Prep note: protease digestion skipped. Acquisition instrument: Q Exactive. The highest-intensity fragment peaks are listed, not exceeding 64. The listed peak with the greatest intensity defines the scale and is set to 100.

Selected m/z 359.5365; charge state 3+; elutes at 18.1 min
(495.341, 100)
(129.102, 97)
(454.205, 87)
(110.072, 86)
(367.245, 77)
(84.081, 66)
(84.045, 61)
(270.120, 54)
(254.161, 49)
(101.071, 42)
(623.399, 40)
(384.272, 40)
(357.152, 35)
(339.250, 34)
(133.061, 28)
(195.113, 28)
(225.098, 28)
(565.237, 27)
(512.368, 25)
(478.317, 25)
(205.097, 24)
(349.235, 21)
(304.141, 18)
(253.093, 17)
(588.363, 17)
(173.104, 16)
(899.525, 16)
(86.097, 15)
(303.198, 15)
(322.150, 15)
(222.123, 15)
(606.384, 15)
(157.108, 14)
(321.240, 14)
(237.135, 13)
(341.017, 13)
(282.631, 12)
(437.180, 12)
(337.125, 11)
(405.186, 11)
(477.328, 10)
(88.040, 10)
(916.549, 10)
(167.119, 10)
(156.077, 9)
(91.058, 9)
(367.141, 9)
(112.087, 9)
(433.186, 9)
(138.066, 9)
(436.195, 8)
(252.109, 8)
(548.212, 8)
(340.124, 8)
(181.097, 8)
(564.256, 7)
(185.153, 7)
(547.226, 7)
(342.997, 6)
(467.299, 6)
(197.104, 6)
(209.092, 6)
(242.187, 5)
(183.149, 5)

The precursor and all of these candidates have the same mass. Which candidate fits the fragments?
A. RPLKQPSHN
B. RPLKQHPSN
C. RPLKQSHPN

A fits best. The matched b and y ions number 8 for A, 6 for B and 6 for C.

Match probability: 99%
Peak assignments: 133.061: y1 +N, 270.120: y2 +H, 357.152: y3 +S, 454.205: y4 +P, 254.161: b2 +RP, 367.245: b3 +L, 495.341: b4 +K, 623.399: b5 +Q, 252.109: y2-H2O, 253.093: y2-NH3, 340.124: y3-NH3, 436.195: y4-H2O, 437.180: y4-NH3, 564.256: y5-H2O, 565.237: y5-NH3, 282.631: y5-H2O++, 237.135: b2-NH3, 349.235: b3-H2O, 477.328: b4-H2O, 478.317: b4-NH3, 303.198: b5-H2O++, 339.250: a3, 197.104: int(SH-CO), 225.098: int(SH), 242.187: int(LK), 304.141: int(PSH-H2O), 322.150: int(PSH), 467.299: int(PLKQ), 84.045: imm. Q-NH3, 84.081: imm. K-NH3, 86.097: imm. L/I, 101.071: imm. Q, 110.072: imm. H, 112.087: imm. R-NH3